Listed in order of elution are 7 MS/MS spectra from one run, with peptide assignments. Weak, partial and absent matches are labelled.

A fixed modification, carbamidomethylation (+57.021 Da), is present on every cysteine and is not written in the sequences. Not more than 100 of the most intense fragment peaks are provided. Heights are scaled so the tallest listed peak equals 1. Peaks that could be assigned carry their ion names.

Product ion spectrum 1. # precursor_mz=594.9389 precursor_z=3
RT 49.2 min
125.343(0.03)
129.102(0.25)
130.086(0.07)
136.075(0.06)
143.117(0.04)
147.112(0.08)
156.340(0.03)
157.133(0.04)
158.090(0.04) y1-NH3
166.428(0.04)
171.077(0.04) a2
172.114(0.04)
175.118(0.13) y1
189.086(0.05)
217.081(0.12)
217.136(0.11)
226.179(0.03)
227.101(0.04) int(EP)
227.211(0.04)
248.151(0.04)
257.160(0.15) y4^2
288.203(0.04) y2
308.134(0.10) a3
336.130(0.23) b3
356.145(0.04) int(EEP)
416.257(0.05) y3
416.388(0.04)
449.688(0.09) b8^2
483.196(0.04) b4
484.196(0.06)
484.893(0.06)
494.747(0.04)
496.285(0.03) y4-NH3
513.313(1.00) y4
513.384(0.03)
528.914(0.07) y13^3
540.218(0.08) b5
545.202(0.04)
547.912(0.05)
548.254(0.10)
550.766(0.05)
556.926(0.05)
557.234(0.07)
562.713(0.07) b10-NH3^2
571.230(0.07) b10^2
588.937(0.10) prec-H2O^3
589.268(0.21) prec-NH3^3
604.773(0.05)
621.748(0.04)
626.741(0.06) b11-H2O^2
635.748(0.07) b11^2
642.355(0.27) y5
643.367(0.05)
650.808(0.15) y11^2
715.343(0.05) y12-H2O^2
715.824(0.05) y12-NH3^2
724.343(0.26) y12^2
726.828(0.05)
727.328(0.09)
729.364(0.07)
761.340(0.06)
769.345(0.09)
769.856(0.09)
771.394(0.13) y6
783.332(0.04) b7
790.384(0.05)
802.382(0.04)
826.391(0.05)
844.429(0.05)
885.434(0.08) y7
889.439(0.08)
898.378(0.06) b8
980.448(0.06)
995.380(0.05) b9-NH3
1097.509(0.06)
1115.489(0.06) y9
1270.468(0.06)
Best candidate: (+26)-DGHFGKDDNEEPQLR (confidence 0.90)
Calculated monoisotopic mass: 1781.7969 Da
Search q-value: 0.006
Neutral mass: 1781.795 Da

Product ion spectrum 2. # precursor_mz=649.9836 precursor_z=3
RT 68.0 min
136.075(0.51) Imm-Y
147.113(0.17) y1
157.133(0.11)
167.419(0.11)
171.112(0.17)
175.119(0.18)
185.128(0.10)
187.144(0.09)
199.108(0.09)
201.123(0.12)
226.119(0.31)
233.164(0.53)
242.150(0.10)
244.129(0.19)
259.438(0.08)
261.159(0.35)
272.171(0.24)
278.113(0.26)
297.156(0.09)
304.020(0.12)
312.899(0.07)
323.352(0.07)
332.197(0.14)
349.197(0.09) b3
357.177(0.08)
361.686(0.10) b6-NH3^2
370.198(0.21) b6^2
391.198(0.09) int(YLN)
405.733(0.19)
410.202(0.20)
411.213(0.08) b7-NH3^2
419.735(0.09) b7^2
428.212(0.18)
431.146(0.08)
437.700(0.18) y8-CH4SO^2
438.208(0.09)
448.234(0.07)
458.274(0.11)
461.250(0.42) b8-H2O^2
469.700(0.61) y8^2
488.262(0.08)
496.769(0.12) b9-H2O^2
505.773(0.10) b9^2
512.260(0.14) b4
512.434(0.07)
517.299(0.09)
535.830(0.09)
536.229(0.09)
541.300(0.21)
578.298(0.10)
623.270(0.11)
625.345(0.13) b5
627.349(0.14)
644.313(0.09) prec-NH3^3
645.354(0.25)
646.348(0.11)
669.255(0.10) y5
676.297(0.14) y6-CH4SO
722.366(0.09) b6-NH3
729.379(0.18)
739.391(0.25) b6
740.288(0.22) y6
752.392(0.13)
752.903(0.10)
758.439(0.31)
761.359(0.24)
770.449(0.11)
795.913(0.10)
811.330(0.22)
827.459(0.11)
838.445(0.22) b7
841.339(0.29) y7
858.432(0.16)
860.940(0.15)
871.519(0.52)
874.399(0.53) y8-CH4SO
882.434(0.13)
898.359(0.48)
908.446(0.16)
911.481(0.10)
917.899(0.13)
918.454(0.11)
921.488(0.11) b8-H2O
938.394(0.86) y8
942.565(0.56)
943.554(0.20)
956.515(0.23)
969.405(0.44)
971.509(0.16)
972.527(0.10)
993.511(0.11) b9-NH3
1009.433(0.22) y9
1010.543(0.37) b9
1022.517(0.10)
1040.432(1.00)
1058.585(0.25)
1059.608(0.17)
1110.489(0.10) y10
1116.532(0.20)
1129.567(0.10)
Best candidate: (+26)-KGHYLNVTAPTADEM(ox)MK (confidence 0.45) / (+26)-KGHYLNVTAPTADEMM(ox)K (confidence 0.35)
Too few site-determining ions to place the modification firmly.
Neutral mass: 1946.929 Da

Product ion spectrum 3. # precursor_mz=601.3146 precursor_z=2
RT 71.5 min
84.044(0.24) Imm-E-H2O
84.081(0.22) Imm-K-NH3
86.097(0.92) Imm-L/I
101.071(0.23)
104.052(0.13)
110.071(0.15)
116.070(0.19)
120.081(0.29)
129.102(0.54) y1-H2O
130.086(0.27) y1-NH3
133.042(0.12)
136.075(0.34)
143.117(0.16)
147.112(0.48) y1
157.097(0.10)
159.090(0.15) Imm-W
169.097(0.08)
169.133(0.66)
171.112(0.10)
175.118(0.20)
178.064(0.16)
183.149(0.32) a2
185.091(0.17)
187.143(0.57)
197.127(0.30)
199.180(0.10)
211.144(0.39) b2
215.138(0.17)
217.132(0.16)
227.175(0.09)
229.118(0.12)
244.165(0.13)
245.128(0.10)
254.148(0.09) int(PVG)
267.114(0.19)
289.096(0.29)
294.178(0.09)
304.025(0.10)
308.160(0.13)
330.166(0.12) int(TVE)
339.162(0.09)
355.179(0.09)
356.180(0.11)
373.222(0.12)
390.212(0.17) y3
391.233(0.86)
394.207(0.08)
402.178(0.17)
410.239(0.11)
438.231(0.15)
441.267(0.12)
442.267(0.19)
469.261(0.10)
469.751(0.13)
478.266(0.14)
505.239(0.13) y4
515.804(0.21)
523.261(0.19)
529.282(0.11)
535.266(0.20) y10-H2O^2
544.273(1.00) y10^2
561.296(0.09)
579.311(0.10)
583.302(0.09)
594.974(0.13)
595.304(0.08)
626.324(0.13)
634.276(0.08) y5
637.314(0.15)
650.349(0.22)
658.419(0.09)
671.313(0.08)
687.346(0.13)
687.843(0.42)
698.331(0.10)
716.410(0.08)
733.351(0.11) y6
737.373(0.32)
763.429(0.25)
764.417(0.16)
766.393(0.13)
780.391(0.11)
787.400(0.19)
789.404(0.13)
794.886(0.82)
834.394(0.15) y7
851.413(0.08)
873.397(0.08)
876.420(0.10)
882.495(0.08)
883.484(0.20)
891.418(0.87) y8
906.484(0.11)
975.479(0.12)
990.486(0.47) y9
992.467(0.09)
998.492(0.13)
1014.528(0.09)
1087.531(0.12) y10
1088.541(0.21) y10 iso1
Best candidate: IPVGTVEDGWK picked at isotope +1 (confidence 0.90)
Calculated monoisotopic mass: 1199.6186 Da
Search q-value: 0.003
Neutral mass: 1200.615 Da (M+1 peak)

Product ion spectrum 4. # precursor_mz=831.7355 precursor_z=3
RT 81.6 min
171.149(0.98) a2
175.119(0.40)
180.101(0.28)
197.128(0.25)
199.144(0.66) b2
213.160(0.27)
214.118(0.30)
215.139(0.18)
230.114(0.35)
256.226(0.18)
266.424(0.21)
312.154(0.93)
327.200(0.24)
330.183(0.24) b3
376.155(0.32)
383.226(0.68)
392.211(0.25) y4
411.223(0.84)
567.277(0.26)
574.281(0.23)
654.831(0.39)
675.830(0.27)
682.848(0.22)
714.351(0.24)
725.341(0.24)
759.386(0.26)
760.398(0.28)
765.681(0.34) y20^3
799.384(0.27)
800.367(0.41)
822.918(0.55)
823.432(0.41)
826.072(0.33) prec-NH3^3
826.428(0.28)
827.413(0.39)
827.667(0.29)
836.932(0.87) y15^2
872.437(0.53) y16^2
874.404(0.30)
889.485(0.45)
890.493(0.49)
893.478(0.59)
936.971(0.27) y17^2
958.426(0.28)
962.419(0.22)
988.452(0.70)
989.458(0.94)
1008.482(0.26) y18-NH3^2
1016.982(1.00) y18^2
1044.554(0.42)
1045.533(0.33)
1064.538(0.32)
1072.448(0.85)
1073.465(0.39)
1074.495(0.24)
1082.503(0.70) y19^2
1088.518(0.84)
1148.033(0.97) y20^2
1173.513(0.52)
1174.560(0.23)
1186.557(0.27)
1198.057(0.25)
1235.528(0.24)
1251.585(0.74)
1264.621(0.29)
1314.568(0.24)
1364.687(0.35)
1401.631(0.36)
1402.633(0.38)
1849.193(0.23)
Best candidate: VVMMCEAPDHSKEDFVLLSGTK (confidence 0.90)
Calculated monoisotopic mass: 2492.1750 Da
Neutral mass: 2492.185 Da

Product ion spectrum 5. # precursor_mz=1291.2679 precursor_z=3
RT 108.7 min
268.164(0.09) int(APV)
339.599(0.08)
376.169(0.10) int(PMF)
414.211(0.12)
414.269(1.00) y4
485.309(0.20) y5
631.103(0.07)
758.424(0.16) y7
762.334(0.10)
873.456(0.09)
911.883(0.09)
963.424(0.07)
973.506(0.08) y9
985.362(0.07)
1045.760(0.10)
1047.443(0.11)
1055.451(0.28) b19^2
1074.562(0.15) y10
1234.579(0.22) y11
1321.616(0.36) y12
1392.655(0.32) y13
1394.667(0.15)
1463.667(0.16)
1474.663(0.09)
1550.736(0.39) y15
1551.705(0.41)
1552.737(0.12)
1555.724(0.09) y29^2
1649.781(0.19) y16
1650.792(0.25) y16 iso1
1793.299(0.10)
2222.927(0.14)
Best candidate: DATPMFVYGVNHNEYN(deam)GQAIVSAASCTTNCLAPVAK (confidence 0.60) / DATPMFVYGVNHN(deam)EYNGQAIVSAASCTTNCLAPVAK (confidence 0.15) / DATPMFVYGVN(deam)HNEYNGQAIVSAASCTTNCLAPVAK (confidence 0.10)
Neutral mass: 3870.782 Da

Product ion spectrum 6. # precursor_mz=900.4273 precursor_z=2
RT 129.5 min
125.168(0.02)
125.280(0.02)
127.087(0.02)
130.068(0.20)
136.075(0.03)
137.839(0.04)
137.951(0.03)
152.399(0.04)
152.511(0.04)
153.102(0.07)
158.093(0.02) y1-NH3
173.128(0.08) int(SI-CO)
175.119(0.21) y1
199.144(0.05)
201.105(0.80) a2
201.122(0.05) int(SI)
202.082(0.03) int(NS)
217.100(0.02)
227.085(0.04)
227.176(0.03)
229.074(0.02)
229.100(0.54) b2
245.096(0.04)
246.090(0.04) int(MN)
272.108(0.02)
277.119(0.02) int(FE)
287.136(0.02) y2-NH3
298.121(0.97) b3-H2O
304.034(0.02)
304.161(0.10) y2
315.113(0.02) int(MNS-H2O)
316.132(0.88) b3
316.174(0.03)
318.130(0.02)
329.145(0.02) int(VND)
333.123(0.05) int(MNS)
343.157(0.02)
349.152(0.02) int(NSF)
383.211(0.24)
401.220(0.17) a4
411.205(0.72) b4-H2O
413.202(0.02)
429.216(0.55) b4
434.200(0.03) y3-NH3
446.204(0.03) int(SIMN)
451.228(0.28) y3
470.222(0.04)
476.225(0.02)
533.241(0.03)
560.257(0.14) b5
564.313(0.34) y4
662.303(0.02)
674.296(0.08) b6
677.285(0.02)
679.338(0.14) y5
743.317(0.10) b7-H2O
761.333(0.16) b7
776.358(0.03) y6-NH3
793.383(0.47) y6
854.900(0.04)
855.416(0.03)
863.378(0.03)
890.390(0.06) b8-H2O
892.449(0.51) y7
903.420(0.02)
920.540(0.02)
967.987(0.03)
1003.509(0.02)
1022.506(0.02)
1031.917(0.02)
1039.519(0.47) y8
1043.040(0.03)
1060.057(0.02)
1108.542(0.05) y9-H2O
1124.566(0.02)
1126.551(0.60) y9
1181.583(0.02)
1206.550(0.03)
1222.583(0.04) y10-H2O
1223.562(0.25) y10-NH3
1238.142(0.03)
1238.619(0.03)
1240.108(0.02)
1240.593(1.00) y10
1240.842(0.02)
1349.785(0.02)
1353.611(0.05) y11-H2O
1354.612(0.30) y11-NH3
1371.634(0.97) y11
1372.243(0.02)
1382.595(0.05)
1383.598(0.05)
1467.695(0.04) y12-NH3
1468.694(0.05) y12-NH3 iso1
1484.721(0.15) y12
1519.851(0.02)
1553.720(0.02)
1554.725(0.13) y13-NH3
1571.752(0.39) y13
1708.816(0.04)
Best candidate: (+26)-AMSIMNSFVNDIFER (confidence 0.90)
Calculated monoisotopic mass: 1798.8382 Da
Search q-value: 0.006
Neutral mass: 1798.840 Da

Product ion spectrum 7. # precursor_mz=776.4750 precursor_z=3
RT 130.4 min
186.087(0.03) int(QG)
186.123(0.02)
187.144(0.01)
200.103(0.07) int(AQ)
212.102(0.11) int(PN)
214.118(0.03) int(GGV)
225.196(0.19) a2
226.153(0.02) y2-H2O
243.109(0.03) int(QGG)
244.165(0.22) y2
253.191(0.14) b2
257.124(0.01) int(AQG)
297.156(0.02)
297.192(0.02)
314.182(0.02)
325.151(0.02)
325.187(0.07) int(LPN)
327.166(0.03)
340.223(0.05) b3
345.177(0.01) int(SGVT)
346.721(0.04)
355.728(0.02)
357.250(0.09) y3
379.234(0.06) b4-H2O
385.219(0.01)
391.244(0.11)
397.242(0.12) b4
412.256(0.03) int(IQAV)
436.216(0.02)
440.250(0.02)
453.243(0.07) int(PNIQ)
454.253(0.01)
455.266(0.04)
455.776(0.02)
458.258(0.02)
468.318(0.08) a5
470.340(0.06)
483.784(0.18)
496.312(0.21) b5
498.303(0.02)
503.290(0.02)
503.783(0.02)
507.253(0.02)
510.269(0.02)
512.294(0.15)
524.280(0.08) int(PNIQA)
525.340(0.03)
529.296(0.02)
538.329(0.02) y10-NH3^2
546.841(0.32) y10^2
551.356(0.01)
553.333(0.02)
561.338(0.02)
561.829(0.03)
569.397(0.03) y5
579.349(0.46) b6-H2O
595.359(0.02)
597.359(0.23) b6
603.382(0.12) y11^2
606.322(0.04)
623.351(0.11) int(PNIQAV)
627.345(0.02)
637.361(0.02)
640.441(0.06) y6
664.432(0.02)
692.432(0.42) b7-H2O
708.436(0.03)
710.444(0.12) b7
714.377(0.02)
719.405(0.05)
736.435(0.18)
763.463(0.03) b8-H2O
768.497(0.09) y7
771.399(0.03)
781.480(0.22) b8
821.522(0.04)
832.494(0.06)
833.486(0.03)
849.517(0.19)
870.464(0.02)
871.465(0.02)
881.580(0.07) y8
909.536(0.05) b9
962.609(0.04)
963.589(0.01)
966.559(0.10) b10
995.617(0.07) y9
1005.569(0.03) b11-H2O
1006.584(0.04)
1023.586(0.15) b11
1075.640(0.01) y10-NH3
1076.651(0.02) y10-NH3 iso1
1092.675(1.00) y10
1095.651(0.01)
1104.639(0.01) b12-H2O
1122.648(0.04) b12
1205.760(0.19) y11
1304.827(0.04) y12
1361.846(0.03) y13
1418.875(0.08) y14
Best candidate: (+26)-LLSGVTIAQGGVLPNIQAVLLPK (confidence 0.90)
Calculated monoisotopic mass: 2326.3988 Da
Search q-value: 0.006
Neutral mass: 2326.403 Da

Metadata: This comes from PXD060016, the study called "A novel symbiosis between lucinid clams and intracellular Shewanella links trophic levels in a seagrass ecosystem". The sample: organism: Loripes orbiculatus with symbionts (Candidatus Thiodiazotropha taylori, Shewanella sp.); material: gill tissue; setting: intertidal seagrass sediment. The protein sample was treated with trypsin for digestion. Peptides were fragmented with HCD and the spectra were recorded on Q Exactive HF.